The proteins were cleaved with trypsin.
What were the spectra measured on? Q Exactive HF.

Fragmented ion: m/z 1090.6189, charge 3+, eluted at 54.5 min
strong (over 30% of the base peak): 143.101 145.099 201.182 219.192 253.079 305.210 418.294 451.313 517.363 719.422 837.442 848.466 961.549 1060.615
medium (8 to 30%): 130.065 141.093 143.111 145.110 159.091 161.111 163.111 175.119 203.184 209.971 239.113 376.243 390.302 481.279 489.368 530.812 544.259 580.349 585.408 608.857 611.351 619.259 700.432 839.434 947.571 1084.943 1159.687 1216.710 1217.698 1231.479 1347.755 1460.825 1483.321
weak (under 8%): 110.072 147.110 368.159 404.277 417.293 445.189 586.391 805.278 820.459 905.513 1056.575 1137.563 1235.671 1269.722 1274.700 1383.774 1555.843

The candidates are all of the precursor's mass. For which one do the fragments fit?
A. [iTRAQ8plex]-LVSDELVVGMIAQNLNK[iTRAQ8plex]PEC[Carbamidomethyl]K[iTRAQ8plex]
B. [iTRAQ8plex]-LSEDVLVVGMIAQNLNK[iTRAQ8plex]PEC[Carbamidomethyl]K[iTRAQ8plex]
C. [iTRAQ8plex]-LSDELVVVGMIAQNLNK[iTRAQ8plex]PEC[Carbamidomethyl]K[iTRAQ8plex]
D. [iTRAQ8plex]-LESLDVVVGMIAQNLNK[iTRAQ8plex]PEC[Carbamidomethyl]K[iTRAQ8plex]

Answer: A, [iTRAQ8plex]-LVSDELVVGMIAQNLNK[iTRAQ8plex]PEC[Carbamidomethyl]K[iTRAQ8plex]. Count of matched b and y ions: 16 for A, 14 for B, 13 for C and 13 for D.

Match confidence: secure
Peak annotations: 451.313 -> y1; 611.351 -> y2; 837.442 -> y4; 1269.722 -> y5; 1383.774 -> y6; 905.513 -> y10^2+; 418.294 -> b1; 517.363 -> b2; 719.422 -> b4; 848.466 -> b5; 961.549 -> b6; 1060.615 -> b7; 1159.687 -> b8; 1216.710 -> b9; 1347.755 -> b10; 1460.825 -> b11; 586.391 -> b3-H2O; 390.302 -> a1; 489.368 -> a2; 1084.943 -> precursor-NH3^3+; 445.189 -> int SDEL; 305.210 -> cleaved tag